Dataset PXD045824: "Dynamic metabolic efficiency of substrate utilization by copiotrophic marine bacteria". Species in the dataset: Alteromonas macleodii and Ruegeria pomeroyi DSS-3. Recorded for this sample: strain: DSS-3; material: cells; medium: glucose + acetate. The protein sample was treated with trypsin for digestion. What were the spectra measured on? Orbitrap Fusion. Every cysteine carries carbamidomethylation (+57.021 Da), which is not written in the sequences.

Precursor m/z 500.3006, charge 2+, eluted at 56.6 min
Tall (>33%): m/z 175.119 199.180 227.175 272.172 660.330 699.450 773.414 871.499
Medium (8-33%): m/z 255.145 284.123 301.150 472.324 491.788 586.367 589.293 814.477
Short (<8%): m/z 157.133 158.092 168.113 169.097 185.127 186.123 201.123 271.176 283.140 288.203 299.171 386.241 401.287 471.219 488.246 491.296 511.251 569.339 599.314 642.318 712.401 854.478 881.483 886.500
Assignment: KGDLNALIR
Confidence: 0.99
Theoretical neutral mass: 998.5873 Da
Intensity explained: 68%
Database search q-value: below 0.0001
Source protein: Toluene tolerance family protein (SPO3726, Q5LM38)
Residues whose order the peaks leave open: none
Peak identities: int. AL-CO at 157.13 | y1-NH3+ at 158.09 | b2-H2O+ at 168.11 | b2-NH3+ at 169.10 | y1+ at 175.12 | int. AL at 185.13 | b2+ at 186.12 | int. LI-CO at 199.18 | int. LI at 227.18 | y2-NH3+ at 271.18 | b3-H2O+ at 283.14 | b3-NH3+ at 284.12 | y2+ at 288.20 | int. LNA at 299.17 | b3+ at 301.15 | y3+ at 401.29 | y4+ at 472.32 | precursor-H2O++ at 491.30 | precursor-NH3++ at 491.79 | b5-NH3+ at 511.25 | y5-NH3+ at 569.34 | y5+ at 586.37 | b6+ at 599.31 | y6+ at 699.45 | b7+ at 712.40 | y7+ at 814.48 | y8-NH3+ at 854.48 | y8+ at 871.50